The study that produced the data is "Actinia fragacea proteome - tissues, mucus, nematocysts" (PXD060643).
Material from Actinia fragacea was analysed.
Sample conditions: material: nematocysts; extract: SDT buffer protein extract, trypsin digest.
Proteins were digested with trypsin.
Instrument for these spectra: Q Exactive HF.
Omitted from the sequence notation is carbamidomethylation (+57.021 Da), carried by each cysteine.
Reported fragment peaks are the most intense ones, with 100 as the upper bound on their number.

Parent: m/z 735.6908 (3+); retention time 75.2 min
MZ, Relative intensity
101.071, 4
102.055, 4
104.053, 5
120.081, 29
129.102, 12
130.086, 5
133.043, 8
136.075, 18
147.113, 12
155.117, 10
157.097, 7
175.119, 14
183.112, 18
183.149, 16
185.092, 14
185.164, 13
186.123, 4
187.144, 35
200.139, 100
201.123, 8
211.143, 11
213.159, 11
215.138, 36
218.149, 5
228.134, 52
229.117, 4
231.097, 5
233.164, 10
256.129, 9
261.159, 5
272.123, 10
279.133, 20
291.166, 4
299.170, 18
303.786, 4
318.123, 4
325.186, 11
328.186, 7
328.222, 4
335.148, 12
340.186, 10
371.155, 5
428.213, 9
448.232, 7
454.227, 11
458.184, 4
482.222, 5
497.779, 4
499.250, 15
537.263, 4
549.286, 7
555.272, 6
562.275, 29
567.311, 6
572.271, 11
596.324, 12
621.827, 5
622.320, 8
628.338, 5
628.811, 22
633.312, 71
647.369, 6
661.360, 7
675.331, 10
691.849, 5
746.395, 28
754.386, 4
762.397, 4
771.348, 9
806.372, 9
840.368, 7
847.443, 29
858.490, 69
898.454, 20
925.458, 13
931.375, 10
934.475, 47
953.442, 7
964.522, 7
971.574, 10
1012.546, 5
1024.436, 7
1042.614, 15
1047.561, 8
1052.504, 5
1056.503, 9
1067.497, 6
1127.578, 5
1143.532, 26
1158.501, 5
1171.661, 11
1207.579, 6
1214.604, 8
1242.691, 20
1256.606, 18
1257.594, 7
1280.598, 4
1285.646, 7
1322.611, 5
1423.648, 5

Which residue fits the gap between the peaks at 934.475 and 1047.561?
Observed 113.086, residue mass 113.084, matched to leucine or isoleucine (L/I).

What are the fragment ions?
102.055: Imm-E, 133.043: Imm-C(cam), 175.119: y(1), 200.139: a(2), 228.134: b(2), 299.170: internal LAN, 318.123: y(2)-NH3, 325.186: b(3), 335.148: y(2), 340.186: internal PIE, 448.232: y(3), 454.227: internal PIEN, 555.272: internal PIENT, 562.275: y(4), 567.311: b(5), 633.312: y(5), 746.395: y(6), 847.443: y(7), 934.475: y(8), 1047.561: y(9), 1158.501: b(10), 1207.579: y(10), 1322.611: y(11)

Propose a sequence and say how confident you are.
1. NLPIENTTDCLSTLANLCR (confidence 0.99)

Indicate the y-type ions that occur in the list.
y1, y2, y3, y4, y5, y6, y7, y8, y9, y10 and y11.

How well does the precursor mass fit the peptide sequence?
Error -2.7 ppm vs. calculated m/z 735.6928.